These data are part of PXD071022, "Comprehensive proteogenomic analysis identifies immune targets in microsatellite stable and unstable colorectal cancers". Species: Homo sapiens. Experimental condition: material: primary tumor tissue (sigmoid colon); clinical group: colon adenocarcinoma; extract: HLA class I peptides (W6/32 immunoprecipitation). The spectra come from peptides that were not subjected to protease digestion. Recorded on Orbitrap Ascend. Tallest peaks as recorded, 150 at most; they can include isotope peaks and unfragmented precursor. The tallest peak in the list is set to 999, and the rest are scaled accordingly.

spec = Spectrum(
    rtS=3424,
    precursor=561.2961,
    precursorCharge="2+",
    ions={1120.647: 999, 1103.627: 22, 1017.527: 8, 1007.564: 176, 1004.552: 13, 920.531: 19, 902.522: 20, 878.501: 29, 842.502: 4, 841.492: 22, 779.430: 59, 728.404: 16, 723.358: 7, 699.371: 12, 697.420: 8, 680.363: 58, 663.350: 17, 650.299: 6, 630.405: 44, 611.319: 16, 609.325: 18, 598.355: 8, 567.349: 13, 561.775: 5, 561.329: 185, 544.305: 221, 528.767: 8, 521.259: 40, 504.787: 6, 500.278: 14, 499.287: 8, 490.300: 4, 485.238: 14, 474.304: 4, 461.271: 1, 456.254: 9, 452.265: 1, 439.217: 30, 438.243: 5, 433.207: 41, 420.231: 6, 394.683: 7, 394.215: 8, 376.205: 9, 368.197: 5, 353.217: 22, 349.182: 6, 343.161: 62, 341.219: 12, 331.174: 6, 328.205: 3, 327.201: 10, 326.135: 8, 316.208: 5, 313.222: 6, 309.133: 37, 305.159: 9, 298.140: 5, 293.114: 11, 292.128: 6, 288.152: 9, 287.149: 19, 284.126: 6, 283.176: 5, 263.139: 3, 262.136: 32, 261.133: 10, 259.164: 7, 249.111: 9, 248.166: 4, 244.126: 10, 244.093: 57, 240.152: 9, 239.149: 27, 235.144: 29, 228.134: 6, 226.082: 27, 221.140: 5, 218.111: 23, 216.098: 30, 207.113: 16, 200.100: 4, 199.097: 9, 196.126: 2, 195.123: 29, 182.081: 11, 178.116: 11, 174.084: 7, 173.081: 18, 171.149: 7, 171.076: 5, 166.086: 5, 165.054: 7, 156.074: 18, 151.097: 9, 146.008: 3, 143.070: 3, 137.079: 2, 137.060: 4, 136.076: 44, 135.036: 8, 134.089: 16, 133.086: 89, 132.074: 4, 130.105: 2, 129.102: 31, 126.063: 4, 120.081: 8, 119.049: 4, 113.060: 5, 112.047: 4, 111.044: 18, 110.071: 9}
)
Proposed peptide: NEVVAGIKEY
Match probability: 99%
Lower-ranked matches: none close
Chemical formula: C50H80N12O17
Intensity explained: 14%
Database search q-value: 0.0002
Assigned peaks:
ion	m/z
imm(Y)	136.076
imm(Y) isotope	137.079
y(1)+	182.081
a(2)+	216.098
b(2)-H2O+	226.082
b(2)+	244.093
y(2)-H2O+	293.114
b(3)-NH3+	326.135
b(3)+	343.161
y(3)+	439.217
y(5)+	609.325
y(6)+	680.363
y(7)+	779.430
y(8)+	878.501